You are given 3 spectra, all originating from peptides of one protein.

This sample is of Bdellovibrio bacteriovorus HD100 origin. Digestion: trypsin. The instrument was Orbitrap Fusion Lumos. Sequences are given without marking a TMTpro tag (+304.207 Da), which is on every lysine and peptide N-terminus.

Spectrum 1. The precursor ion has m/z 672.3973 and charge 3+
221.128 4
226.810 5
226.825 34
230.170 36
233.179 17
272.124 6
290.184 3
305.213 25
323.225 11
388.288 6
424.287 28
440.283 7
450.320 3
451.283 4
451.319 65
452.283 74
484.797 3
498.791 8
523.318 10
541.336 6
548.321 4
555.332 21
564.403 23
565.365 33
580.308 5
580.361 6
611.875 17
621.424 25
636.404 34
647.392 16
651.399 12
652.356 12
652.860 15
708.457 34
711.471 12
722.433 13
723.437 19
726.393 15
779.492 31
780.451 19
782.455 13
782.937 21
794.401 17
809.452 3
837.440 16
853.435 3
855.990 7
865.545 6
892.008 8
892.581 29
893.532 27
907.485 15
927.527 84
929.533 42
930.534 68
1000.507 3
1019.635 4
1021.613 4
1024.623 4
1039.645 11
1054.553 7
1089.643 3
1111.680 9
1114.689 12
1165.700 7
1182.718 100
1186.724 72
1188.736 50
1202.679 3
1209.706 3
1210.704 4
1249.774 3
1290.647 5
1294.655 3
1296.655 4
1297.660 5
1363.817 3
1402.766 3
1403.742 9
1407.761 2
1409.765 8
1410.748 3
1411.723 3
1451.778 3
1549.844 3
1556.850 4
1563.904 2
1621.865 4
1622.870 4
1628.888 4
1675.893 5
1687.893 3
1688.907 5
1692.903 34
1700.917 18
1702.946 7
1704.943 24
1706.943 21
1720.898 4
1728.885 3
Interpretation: FHTIFWPAFLK
Posterior probability: 0.90
Also possible: none
Annotation:
- y1, 451.319
- y2, 564.403
- y3, 711.471
- y5++, 440.283
- y10, 1563.904
- y10++, 782.455
- b1, 452.283
- b8++, 652.860
- b9, 1451.778
- b9++, 726.393
- b10++, 782.937
- a1, 424.287
- intact tag, 305.213
Probable second peptide in the scan: FLASGLK [z=2] - b2 565.365, y3 621.424, b3 636.404, y4 708.457, b4 723.437, y5 779.492, y6 892.581

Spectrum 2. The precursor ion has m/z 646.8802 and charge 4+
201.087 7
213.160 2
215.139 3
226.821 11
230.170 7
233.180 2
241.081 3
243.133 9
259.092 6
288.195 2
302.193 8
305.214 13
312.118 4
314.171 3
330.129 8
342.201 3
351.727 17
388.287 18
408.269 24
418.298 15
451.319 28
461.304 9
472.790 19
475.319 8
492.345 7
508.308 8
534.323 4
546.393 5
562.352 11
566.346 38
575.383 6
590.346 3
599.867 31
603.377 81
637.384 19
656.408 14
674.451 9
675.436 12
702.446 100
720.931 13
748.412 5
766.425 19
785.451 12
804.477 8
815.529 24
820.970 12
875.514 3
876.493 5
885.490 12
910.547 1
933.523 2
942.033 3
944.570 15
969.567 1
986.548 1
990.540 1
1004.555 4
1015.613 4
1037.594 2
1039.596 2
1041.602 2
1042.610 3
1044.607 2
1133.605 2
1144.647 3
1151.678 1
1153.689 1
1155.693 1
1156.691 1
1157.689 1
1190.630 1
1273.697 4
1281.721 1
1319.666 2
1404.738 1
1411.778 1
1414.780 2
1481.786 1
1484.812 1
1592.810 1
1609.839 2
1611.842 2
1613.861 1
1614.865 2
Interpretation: IGQVIEAEEIKEADK
Posterior probability: 0.99
Also possible: none
Annotation:
- y1, 451.319
- y2, 566.346
- y3, 637.384
- y4, 766.425
- y5++, 599.867
- y6++, 656.408
- y7++, 720.931
- y8++, 785.451
- y9++, 820.970
- y10++, 885.490
- y11++, 942.033
- b1, 418.298
- b2, 475.319
- b3, 603.377
- b4, 702.446
- b5, 815.529
- b6, 944.570
- b7, 1015.613
- b8, 1144.647
- b9, 1273.697
- y4-H2O, 748.412
- y10-H2O++, 876.493
- y11-NH3++, 933.523
- a3, 575.383
- a4, 674.451
- int EA, 201.087
- int VI, 213.160
- int IE-CO, 215.139
- int EE-H2O, 241.081
- int IE, 243.133
- int EE, 259.092
- int EAE-H2O, 312.118
- int IEA, 314.171
- int EAE, 330.129
- int VIE, 342.201
- int IK, 546.393
- int KE, 562.352
- int EIK, 675.436
- int EEIK, 804.477
- intact tag, 305.214

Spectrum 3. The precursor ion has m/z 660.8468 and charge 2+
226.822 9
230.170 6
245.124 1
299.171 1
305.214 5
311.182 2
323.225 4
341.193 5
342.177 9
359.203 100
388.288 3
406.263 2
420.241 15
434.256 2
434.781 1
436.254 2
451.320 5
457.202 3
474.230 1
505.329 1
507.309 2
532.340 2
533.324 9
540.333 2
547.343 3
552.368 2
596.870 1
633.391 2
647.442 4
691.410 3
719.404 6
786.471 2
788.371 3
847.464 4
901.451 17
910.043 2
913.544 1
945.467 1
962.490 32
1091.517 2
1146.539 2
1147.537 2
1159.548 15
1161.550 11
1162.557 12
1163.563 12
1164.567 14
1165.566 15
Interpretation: DIWQDPSR
Posterior probability: 0.98
Also possible: none
Annotation:
- y3, 359.203
- y4, 474.230
- y6, 788.371
- y7, 901.451
- b1, 420.241
- b2, 533.324
- b3, 719.404
- b4, 847.464
- b5, 962.490
- y2-NH3, 245.124
- y3-H2O, 341.193
- y3-NH3, 342.177
- y4-NH3, 457.202
- b5-NH3, 945.467
- a2, 505.329
- a3, 691.410
- intact tag, 305.214

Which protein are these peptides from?
Methionine--tRNA ligase (metG, Q6MMA3).

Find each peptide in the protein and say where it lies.
DIWQDPSR (277-284), FHTIFWPAFLK (297-307), IGQVIEAEEIKEADK (593-607).

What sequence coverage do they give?
Coverage by residue: 34 of 687 (5%).